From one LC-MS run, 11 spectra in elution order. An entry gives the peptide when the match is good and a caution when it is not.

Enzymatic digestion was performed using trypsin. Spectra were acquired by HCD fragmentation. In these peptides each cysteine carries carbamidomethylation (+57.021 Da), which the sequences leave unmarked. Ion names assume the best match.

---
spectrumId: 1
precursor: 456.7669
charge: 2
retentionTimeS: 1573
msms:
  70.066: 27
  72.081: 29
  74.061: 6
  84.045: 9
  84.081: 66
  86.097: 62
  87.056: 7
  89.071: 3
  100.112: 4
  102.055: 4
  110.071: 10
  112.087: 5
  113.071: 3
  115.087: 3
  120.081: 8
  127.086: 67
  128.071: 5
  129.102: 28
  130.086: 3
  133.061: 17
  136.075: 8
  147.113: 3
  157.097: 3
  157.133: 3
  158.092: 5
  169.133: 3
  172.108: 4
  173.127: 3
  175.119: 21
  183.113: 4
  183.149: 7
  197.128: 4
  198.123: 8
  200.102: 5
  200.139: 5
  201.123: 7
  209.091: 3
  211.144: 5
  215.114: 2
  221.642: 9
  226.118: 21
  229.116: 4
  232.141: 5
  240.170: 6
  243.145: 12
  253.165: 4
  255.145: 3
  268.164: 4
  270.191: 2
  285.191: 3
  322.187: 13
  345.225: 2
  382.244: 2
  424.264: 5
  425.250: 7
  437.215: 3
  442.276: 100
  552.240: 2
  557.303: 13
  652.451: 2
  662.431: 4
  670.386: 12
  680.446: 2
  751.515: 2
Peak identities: 175.119 y1, 232.141 y2, 345.225 y3, 442.276 y4, 221.642 y4^2, 557.303 y5, 670.386 y6, 243.145 b2, 158.092 y1-NH3, 215.114 y2-NH3, 424.264 y4-H2O, 425.250 y4-NH3, 226.118 b2-NH3, 183.149 internal-PL-CO, 201.123 internal-LD-CO, 211.144 internal-PL, 229.116 internal-LD, 268.164 internal-PLG, 285.191 internal-K(carb)L, 70.066 P immonium, 86.097 L/I immonium, 112.087 R-NH3 immonium
Best match: AK(carb)LDPLGR (prob. 0.80); else (carb)-AKLDPLGR (prob. 0.10)
The fragments leave the site open.
Observed mass: 911.519 Da

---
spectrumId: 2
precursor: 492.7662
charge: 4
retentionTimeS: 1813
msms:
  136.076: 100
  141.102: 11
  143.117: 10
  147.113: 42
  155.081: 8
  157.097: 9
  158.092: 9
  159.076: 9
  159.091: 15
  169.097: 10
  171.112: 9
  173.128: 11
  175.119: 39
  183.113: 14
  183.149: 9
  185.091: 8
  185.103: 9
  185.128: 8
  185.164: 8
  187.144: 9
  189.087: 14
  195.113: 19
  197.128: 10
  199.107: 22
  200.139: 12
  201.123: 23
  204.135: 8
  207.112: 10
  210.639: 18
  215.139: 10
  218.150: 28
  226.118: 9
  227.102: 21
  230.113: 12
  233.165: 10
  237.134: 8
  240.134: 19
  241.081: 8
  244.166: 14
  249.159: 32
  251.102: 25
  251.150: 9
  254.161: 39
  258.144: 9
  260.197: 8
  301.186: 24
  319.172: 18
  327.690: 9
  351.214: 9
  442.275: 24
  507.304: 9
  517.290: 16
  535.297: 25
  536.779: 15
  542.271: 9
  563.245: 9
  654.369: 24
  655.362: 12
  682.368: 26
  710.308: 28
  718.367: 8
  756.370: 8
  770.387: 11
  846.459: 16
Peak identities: 147.113 y1, 218.150 y2, 718.367 y6, 846.459 y7, 536.779 y9^2, 254.161 b2, 351.214 b3, 535.297 b5, 682.368 b6, 200.139 y2-H2O, 201.123 y2-NH3, 237.134 b2-NH3, 517.290 b5-H2O, 507.304 a5, 654.369 a6
Best match: PRPPSFLTPEKEEEIAK (prob. 0.99)
Modifications: none | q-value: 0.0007 | Observed mass: 1967.036 Da

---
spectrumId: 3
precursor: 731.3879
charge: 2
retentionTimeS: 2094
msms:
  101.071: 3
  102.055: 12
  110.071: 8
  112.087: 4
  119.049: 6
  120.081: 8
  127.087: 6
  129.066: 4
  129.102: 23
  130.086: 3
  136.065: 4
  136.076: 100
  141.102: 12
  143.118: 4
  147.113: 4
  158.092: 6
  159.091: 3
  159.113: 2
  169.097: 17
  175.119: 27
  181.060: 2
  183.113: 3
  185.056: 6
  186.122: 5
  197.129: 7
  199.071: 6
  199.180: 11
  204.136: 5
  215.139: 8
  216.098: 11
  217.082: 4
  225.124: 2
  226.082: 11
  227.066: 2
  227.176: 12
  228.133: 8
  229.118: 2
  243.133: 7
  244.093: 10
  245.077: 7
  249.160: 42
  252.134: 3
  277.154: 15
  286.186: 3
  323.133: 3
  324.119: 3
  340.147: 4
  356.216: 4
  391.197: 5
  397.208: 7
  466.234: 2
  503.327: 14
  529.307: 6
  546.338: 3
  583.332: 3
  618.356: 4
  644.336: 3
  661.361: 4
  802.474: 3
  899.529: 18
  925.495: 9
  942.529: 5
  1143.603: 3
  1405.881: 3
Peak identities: no ion series assigned
Best match: none found
Observed mass: 1460.761 Da

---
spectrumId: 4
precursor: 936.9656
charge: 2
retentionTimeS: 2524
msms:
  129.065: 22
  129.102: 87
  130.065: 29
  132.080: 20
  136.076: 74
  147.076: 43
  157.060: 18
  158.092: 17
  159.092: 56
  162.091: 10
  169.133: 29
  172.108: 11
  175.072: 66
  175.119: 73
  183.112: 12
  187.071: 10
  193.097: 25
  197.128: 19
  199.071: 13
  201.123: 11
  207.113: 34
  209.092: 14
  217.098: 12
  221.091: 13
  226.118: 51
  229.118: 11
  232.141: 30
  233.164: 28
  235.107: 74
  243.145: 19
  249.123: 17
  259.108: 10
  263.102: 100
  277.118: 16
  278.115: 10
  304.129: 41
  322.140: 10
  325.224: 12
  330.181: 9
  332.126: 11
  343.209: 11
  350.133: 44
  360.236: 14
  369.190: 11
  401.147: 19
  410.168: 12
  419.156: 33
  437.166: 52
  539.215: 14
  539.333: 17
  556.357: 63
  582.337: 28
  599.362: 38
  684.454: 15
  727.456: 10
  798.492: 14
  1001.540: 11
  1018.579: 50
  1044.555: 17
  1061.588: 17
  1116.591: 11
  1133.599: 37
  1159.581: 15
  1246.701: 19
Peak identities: no ion series assigned
Best match: unidentified
Observed mass: 1871.917 Da

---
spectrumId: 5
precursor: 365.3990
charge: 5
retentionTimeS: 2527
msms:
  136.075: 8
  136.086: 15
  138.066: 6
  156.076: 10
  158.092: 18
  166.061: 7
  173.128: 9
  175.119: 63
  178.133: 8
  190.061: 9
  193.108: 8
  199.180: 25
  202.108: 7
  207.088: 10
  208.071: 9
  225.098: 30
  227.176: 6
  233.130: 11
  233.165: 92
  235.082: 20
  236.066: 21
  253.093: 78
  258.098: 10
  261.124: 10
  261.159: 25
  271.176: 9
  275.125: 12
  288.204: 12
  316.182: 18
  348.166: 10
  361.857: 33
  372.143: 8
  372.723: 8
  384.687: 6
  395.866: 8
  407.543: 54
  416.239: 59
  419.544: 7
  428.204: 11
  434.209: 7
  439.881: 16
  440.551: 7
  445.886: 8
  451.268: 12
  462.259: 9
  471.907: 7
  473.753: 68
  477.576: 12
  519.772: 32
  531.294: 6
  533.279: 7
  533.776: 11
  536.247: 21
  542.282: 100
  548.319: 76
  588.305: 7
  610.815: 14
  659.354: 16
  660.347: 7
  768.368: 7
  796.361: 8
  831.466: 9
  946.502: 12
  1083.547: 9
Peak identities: 175.119 y1, 288.204 y2, 451.268 y3, 548.319 y4, 445.886 y11^3, 261.159 b2, 158.092 y1-NH3, 271.176 y2-NH3, 531.294 y4-NH3, 233.165 a2, 136.075 Y immonium
Best match: LFLLGHHDPIMPYLR selected as M+1 (prob. 0.80)
Observed mass: 1821.959 Da (M+1 peak)

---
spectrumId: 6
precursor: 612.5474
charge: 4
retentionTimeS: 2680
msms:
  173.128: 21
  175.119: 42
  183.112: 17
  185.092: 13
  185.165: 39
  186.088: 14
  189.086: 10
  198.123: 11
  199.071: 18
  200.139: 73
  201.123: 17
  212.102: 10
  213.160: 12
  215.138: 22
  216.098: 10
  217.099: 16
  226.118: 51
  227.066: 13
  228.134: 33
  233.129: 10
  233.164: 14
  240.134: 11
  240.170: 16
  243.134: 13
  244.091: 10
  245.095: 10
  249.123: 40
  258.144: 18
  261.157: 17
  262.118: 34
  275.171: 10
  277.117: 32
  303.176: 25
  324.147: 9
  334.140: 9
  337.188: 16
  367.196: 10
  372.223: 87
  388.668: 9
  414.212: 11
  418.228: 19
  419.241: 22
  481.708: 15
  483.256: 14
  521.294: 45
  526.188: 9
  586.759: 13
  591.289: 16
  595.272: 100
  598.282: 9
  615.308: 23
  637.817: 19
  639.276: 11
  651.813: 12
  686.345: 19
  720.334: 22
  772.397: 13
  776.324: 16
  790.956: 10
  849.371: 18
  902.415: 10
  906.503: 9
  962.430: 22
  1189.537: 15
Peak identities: 275.171 y2, 372.223 y3, 615.308 y5, 686.345 y6, 902.415 y8, 228.134 b2, 414.212 b3, 1189.537 b10, 595.272 b10^2, 651.813 b11^2, 258.144 y2-NH3, 483.256 y4-H2O, 598.282 y5-NH3, 586.759 b10-NH3^2, 200.139 a2
Best match: NLWHLSHEGDILEDTANEPQK selected as M+1 (prob. 0.90)
Modifications: none | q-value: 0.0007 | Observed mass: 2446.160 Da (M+1 peak)

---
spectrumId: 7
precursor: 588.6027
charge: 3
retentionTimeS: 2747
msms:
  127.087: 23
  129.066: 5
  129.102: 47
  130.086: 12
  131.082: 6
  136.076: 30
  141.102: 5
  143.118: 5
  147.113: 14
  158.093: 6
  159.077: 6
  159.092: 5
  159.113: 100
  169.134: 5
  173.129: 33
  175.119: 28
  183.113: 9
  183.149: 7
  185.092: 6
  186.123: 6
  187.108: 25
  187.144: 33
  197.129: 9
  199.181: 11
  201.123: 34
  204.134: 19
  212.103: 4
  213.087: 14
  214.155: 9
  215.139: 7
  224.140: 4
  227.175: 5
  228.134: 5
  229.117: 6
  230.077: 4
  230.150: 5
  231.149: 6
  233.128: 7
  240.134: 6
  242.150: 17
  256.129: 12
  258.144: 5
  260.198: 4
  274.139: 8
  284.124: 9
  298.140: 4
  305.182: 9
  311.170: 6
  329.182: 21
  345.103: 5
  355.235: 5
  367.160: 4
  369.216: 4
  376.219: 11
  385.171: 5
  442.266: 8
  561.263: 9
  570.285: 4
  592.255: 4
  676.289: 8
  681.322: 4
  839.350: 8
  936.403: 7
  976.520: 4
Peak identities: 175.119 y1, 561.263 y4, 676.289 y5, 839.350 y6, 936.403 y7, 258.144 b2, 681.322 b5, 158.093 y1-NH3, 240.134 b2-H2O, 185.092 b3-H2O^2, 230.150 a2, 136.076 Y immonium
Best match: KEEFFFPYDNEE(me)R (prob. 0.35); else KEEFFFPYDNE(me)ER (prob. 0.35)
The fragments leave the site open.
Observed mass: 1762.786 Da

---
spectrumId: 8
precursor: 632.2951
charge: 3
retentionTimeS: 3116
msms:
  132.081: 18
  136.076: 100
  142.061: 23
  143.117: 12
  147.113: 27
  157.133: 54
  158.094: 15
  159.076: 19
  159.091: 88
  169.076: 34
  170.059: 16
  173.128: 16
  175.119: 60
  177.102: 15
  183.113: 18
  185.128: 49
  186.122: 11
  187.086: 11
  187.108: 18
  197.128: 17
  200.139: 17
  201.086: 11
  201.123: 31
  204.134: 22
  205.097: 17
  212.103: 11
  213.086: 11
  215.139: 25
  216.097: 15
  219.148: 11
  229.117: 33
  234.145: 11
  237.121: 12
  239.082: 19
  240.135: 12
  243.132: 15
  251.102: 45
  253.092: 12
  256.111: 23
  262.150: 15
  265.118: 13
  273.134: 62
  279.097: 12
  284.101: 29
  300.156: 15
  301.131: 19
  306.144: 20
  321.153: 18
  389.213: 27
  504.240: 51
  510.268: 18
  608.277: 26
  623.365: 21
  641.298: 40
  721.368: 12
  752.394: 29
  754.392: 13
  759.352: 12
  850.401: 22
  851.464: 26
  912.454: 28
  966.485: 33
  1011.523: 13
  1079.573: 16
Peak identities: 147.113 y1, 204.134 y2, 389.213 y4, 504.240 y5, 641.298 y6, 321.153 y6^2, 754.392 y7, 912.454 y9, 1011.523 y10, 301.131 b2, 186.122 y2-H2O, 187.108 y2-NH3, 284.101 b2-NH3, 273.134 a2, 306.144 internal-TGF, 136.076 Y immonium, 159.091 W immonium
Best match: NWDYTGFVSAIHN(deam)GQGK (prob. 0.98)
Modifications: deamidation on N13 | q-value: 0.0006 | Observed mass: 1893.863 Da

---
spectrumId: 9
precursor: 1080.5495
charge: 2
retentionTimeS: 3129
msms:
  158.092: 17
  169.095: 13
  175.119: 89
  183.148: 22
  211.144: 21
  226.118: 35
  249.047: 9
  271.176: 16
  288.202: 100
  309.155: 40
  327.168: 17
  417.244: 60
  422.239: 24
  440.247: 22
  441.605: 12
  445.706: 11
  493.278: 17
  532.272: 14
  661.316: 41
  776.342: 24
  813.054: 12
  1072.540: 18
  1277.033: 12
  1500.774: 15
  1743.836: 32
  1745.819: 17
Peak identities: 175.119 y1, 288.202 y2, 417.244 y3, 532.272 y4, 661.316 y5, 776.342 y6, 211.144 b2, 440.247 b5, 1743.836 b16, 158.092 y1-NH3, 271.176 y2-NH3, 422.239 b5-H2O, 183.148 a2, 169.095 internal-PA, 226.118 internal-PAG, 327.168 internal-PAGT
Best match: LPAGTIAYLVNRDDEDELR (prob. 0.90)
Modifications: none | Observed mass: 2159.084 Da

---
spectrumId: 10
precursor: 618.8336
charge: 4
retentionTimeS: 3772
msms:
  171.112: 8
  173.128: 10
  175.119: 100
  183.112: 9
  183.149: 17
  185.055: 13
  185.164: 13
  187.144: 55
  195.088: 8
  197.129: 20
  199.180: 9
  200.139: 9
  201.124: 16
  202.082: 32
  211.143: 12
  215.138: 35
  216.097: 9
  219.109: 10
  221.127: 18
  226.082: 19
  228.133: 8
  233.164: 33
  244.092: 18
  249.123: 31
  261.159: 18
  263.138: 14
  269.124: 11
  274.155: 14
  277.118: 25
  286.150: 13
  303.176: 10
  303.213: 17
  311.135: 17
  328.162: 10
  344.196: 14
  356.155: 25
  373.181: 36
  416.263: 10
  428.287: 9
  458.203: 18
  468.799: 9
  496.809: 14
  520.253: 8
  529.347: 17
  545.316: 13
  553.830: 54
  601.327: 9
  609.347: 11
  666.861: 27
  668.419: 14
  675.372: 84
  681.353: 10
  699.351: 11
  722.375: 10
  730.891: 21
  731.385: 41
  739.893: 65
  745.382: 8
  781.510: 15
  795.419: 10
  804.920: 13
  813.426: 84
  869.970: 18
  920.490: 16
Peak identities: 175.119 y1, 303.176 y2, 416.263 y3, 529.347 y4, 496.809 y8^2, 553.830 y9^2, 675.372 y11^2, 739.893 y12^2, 813.426 y13^2, 869.970 y14^2, 920.490 y15^2, 202.082 b2, 373.181 b3, 520.253 b4, 286.150 y2-NH3, 668.419 y5-NH3, 781.510 y6-NH3, 545.316 y9-NH3^2, 609.347 y10-H2O^2, 666.861 y11-NH3^2, 730.891 y12-H2O^2, 731.385 y12-NH3^2, 804.920 y13-NH3^2, 185.055 b2-NH3, 356.155 b3-NH3, 187.144 internal-LT-CO, 195.088 internal-GH, 197.129 internal-LT-H2O, 215.138 internal-LT, 216.097 internal-EN-CO, 226.082 internal-EN-H2O, 233.164 internal-FL-CO, 244.092 internal-EN, 249.123 internal-FE-CO, 261.159 internal-FL, 277.118 internal-FE
Best match: SNK(carb)FLTLFENENGHIRLLQR (prob. 0.90)
Modifications: carbamylation on K3 | Observed mass: 2471.305 Da

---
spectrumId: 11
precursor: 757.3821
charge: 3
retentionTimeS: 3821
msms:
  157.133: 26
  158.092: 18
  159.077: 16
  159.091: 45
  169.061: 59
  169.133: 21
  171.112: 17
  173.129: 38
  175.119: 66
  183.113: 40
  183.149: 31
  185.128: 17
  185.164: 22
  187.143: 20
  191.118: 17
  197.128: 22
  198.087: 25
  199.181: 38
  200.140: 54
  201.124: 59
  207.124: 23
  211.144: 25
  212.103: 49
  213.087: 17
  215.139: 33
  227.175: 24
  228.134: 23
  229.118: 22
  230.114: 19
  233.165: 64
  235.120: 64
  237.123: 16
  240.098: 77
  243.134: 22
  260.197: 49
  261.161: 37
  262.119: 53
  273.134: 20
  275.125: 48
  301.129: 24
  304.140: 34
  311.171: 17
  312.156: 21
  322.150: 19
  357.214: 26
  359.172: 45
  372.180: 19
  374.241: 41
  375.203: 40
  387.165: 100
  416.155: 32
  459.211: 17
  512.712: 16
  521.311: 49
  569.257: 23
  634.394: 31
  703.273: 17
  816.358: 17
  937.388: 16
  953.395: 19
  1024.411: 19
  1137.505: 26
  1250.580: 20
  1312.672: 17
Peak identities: 260.197 y2, 374.241 y3, 521.311 y4, 261.161 y4^2, 634.394 y5, 1312.672 y11, 169.061 b2, 240.098 b3, 387.165 b4, 357.214 y3-NH3, 212.103 a3, 359.172 a4, 304.140 internal-SPH-H2O, 322.150 internal-SPH, 372.180 internal-PHH, 375.203 internal-LFN, 416.155 internal-HYD, 459.211 internal-SPHH
Best match: AN(-nh3)AFLSPHHYDSEAILFNIK (prob. 0.40)
Observed mass: 2269.124 Da